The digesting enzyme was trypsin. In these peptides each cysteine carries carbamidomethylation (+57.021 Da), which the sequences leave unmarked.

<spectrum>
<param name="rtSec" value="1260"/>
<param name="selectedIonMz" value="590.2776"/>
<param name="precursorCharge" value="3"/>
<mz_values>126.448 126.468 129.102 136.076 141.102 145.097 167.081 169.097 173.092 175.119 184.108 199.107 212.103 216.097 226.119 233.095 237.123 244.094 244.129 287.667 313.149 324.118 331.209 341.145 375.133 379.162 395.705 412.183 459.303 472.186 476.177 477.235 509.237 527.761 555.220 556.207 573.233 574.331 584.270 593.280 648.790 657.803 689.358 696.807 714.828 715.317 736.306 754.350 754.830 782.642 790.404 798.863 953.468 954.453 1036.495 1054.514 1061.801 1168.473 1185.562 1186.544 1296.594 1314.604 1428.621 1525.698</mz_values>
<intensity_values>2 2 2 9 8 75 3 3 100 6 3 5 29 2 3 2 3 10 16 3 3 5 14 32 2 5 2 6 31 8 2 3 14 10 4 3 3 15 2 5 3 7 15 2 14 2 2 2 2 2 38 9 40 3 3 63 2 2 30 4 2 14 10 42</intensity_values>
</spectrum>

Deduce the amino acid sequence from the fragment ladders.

Since the precursor at m/z 590.2776 has charge 3+, its neutral mass is 1767.811 Da.

y series read C-terminus first; origin at water plus a proton (19.018):
y1 175.119: +156.101 = R
y ion 331.209: +156.090 = tentatively R, or G + V, order unknown
y ion 459.303: +128.094 = K
y ion 574.331: +115.028 = D
y ion 689.358: +115.027 = D
y ion 790.404: +101.046 = T
y ion 953.468: +163.064 = Y
y ion 1054.514: +101.046 = T
y ion 1185.562: +131.048 = M
y ion 1314.604: +129.042 = E
y ion 1525.698: +211.094 = tentatively N + P, order unknown
Last y -> MH+ (whole peptide): 243.12 = tentatively D + K, or G + W, or R + S, order unknown

b-ion ladder, read starting at the N-terminus, from a single proton (1.007):
b2 173.092: +172.085 = tentatively A + T, order unknown
b3 244.129: +71.037 = A
b ion 584.270: +340.141 = a gap that this step does not resolve
b ion 715.317: +131.047 = M

Combined: (172.085 Da)A(211.094 Da)EMTYTDDK(156.090 Da)R. These steps give only the mass of each gap.

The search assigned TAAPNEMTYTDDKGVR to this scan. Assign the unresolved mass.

TA accounts for the 172.085 gap (calc. 172.085).
PN accounts for the 211.094 gap (calc. 211.096).
GV accounts for the 156.090 gap (calc. 156.090).
The peptide's calculated mass is 1767.810 Da.

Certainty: 99%
What each peak is:
Imm-Y: 136.076
internal AP-CO: 141.102
a2: 145.097
internal AP: 169.097
b2: 173.092
y1: 175.119
internal PN-CO: 184.108
internal PN: 212.103
internal NE-CO: 216.097
b3-H2O: 226.119
internal MT: 233.095
internal NE: 244.094
b3: 244.129
y5++: 287.667
y3: 331.209
internal PNE: 341.145
internal NEM: 375.133
y7++: 395.705
internal APNE: 412.183
y4: 459.303
internal PNEM: 472.186
internal NEMT: 476.177
y8++: 477.235
y13+++: 509.237
y9++: 527.761
internal PNEMT: 573.233
y5: 574.331
b6: 584.270
y10++: 593.280
y11-H2O++: 648.790
y11++: 657.803
y6: 689.358
y12++: 714.828
b7: 715.317
y13-H2O++: 754.350
y13-NH3++: 754.830
y7: 790.404
y14++: 798.863
y8: 953.468
y9-H2O: 1036.495
y9: 1054.514
y10: 1185.562
y11-H2O: 1296.594
y11: 1314.604
y13: 1525.698